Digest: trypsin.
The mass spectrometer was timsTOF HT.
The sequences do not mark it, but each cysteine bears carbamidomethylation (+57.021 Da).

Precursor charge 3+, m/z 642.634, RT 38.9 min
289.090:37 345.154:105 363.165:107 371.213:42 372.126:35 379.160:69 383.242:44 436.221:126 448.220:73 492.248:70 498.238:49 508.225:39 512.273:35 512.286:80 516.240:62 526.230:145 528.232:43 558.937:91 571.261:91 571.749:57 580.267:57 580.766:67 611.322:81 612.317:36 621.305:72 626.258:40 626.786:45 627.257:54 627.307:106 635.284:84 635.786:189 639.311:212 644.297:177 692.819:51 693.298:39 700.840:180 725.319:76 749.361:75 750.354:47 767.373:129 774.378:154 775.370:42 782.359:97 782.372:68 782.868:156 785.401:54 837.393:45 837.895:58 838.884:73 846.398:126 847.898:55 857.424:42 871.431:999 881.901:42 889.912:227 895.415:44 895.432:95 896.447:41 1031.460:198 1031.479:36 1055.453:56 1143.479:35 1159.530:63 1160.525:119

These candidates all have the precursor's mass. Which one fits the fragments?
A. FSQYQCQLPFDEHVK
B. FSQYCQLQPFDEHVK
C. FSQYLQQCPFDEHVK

The peptide is FSQYLQQCPFDEHVK (C). Matching b and y ions: 13 for A, 13 for B and 21 for C.

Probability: 0.99
What each peak is:
345.154 → b3-H2O
363.165 → b3
379.160 → internal-SQY
383.242 → y3
436.221 → y7 2+
492.248 → internal-SQYL
498.238 → a4
508.225 → b4-H2O
512.286 → y4
516.240 → y8 2+
526.230 → b4
571.261 → y9-H2O 2+
571.749 → y9-NH3 2+
580.267 → y9 2+
580.766 → y9 2+ 13C
611.322 → a5
621.305 → b5-H2O
626.258 → internal-PFDEH
627.307 → y5
635.284 → y10-H2O 2+
635.786 → y10-NH3 2+
639.311 → b5
644.297 → y10 2+
700.840 → y11 2+
749.361 → b6-H2O
750.354 → b6-NH3
767.373 → b6
774.378 → y6
782.372 → y12 2+
837.393 → y13-H2O 2+
837.895 → y13-NH3 2+
846.398 → y13 2+
871.431 → y7
889.912 → y14 2+
895.432 → b7
1031.460 → y8
1055.453 → b8
1159.530 → y9